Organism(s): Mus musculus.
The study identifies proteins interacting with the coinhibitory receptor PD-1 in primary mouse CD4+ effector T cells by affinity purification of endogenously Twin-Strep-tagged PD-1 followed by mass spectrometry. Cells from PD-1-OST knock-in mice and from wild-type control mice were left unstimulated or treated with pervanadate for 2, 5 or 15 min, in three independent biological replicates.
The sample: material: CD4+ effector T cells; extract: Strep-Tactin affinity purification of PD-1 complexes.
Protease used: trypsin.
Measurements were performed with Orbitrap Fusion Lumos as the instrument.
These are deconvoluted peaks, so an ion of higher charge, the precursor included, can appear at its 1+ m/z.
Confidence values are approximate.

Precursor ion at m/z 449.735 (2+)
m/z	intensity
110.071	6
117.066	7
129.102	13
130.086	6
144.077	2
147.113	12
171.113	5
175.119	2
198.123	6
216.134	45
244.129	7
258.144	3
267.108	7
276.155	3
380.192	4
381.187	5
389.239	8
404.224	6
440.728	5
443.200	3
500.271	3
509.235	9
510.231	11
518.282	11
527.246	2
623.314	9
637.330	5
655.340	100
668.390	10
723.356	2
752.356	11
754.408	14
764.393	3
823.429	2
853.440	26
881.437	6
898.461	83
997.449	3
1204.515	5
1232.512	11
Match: [Carbamidomethyl]-SVHELEK (likely)
Peak labels:
| m/z | ion |
|---|---|
| 655.340 | y5 |
| 898.461 | parent |
| 216.134 | a2 |
| 754.408 | y6 |
| 129.102 | y1-H2O |
| 147.113 | y1 |
| 752.356 | b6 |
| 510.231 | b4 |
| 518.282 | y4 |
| 623.314 | b5 |
| 509.235 | int. HELE |
| 389.239 | y3 |
| 244.129 | b2 |
| 117.066 | a1 |
| 267.108 | int. HE |
| 110.071 | immonium H |
| 130.086 | y1-NH3 |
| 637.330 | y5-H2O |
| 440.728 | parent-H2O++ |
| 381.187 | b3 |
| 380.192 | int. HEL |
| 276.155 | y2 |
| 258.144 | y2-H2O |
| 500.271 | y4-H2O |